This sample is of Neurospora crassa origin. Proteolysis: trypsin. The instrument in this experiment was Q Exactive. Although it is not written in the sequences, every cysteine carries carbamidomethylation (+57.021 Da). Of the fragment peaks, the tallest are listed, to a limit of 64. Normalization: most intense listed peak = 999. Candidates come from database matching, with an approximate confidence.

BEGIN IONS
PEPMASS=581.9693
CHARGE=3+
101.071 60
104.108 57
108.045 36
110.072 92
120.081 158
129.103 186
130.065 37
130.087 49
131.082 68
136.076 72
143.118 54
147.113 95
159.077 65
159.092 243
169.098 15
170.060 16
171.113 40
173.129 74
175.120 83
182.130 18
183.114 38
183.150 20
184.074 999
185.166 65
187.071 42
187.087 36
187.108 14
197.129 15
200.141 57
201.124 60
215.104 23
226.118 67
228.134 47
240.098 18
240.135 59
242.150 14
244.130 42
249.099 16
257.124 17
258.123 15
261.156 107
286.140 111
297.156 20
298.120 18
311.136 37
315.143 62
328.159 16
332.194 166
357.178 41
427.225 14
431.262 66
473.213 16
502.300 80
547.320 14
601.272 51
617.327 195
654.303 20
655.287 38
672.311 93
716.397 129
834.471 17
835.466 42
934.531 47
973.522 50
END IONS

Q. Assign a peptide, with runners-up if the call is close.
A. SAWQQAVGSLVDAVANK (99%)

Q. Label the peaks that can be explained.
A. {"101.071": "imm. Q", "129.103": "y1-H2O+", "130.087": "y1-NH3+", "131.082": "y2++", "147.113": "y1+", "159.077": "b2+", "159.092": "imm. W", "228.134": "int AVG", "242.150": "int AVA", "244.130": "y2-NH3+", "261.156": "y2+", "286.140": "int VDA", "332.194": "y3+", "357.178": "int DAVA", "431.262": "y4+", "473.213": "b4+", "502.300": "y5+", "601.272": "b5+", "617.327": "y6+", "654.303": "b6-H2O+", "655.287": "b6-NH3+", "672.311": "b6+", "716.397": "y7+", "973.522": "y10+"}

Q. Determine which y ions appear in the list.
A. y1, y2, y3, y4, y5, y6, y7 and y10.

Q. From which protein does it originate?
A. ZW10 C-terminal helical domain-containing protein (NCU01278, V5ILM0), residues 718 to 734.

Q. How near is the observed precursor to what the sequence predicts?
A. The theoretical m/z is 581.9723, which gives an error of -5.2 ppm.

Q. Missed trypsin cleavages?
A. Missed sites: 0.